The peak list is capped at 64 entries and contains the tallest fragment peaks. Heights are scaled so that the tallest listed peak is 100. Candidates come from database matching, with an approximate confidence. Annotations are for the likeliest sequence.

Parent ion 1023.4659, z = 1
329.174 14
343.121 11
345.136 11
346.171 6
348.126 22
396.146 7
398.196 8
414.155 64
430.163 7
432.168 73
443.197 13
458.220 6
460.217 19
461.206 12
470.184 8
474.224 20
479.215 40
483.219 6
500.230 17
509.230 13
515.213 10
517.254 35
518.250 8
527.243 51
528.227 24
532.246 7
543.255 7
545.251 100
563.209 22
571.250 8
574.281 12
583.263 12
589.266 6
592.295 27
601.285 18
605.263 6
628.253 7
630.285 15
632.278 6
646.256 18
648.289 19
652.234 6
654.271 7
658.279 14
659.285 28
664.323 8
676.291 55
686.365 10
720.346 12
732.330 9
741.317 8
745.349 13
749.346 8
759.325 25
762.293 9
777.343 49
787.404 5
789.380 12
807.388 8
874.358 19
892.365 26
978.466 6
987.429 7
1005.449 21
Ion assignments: 545.251 is b6 | 432.168 is b5 | 414.155 is b5-18 | 676.291 is b7 | 527.243 is b6-18 | 777.343 is b8 | 479.215 is y4 | 517.254 is a6 | 592.295 is y5 | 892.365 is b9 | 759.325 is b8-18 | 1005.449 is precursor-18 | 648.289 is a7 | 874.358 is b9-18 | 329.174 is int SGAI | 658.279 is b7-18 | 720.346 is y7 | 461.206 is y4-18 | 574.281 is y5-18 | 789.380 is y8-18 | 345.136 is int ESGA | 807.388 is y8 | 749.346 is a8 | 518.250 is a6 13C | 346.171 is int IMT
Sequence: SESGAIMTDL [99%]
PTMs: none
Error: -0.4 ppm
Source protein: Phosducin-like protein 3 (PDCL3, Q9H2J4)
Residues: 199-208
Protein's organism: Homo sapiens
Stretches of unproven order: S1-E2, G4-A5

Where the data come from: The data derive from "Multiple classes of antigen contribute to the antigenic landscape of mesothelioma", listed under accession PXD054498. Organism(s): Homo sapiens. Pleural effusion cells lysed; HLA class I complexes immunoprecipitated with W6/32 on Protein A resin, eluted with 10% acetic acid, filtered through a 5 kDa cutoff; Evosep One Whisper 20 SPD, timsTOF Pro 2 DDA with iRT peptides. Conditions of this sample: material: pleural effusion cells; clinical group: epithelioid malignant pleural mesothelioma; extract: HLA class I peptides (W6/32 immunoprecipitation). Which protease was used? None; the peptides were measured undigested. Acquired on Bruker Daltonics timsTOF series.